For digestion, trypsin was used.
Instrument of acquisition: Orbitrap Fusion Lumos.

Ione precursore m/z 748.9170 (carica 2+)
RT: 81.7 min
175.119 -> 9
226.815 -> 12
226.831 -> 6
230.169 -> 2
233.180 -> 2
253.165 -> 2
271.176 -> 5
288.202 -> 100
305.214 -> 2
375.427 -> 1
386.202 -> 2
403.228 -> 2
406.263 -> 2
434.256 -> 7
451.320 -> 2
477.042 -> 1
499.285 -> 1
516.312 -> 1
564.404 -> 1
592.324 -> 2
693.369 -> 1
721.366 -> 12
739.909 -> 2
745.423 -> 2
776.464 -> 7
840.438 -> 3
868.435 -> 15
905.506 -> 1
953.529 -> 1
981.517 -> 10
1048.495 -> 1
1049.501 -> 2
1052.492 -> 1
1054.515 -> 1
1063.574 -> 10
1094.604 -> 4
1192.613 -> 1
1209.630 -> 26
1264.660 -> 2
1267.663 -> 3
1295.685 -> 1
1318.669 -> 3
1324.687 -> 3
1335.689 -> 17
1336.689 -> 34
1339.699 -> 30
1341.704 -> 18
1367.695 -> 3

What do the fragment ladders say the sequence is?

The 2+ precursor at m/z 748.9170 corresponds to a neutral mass of 1495.819 Da.

Reading the y ions from the C-terminus, with water plus a proton (19.018) as the start:
y1 175.119: +156.101 = R
y2 288.202: +113.083 = L/I
y3 403.228: +115.026 = D
y4 516.312: +113.084 = L/I
y6 776.464: +260.152 = a gap that may be F + L/I (this step gives no order)
y7 905.506: +129.042 = E
y9 1063.574: +158.068 = a gap that may be A + S, or G + T (this step gives no order)
Taking the last y ion from MH+ leaves 433.25 = E with the terminal +304.21

Beginning at a proton (1.007), read the b ions from the N-terminus:
b1 434.256: +433.249 = E with the terminal +304.21
b3 592.324: +158.068 = a gap that may be A + S, or G + T (this step gives no order)
b4 721.366: +129.042 = E
b5 868.435: +147.069 = F
b6 981.517: +113.082 = L/I
b7 1094.604: +113.087 = L/I
b8 1209.630: +115.026 = D
Spacing between the final b ion and MH+ minus water: 269.19 = a gap that may be L/I + R (this step gives no order)

From these steps alone: (tmtpro)-E[158.068 Da]EFLLDLR. Any L could be I.

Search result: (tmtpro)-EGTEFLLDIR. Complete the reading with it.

GT accounts for the 158.068 gap (calc. 158.069).
The peptide's calculated mass is 1495.821 Da.

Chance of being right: 99%
Annotated peaks:
m/z 175.119: y(1)
m/z 271.176: y(2)-NH3
m/z 288.202: y(2)
m/z 305.214: whole tag
m/z 386.202: y(3)-NH3
m/z 403.228: y(3)
m/z 406.263: a(1)
m/z 434.256: b(1)
m/z 499.285: y(4)-NH3
m/z 516.312: y(4)
m/z 592.324: b(3)
m/z 693.369: a(4)
m/z 721.366: b(4)
m/z 739.909: prec-H2O 2+
m/z 776.464: y(6)
m/z 840.438: a(5)
m/z 868.435: b(5)
m/z 905.506: y(7)
m/z 953.529: a(6)
m/z 981.517: b(6)
m/z 1063.574: y(9)
m/z 1094.604: b(7)
m/z 1209.630: b(8)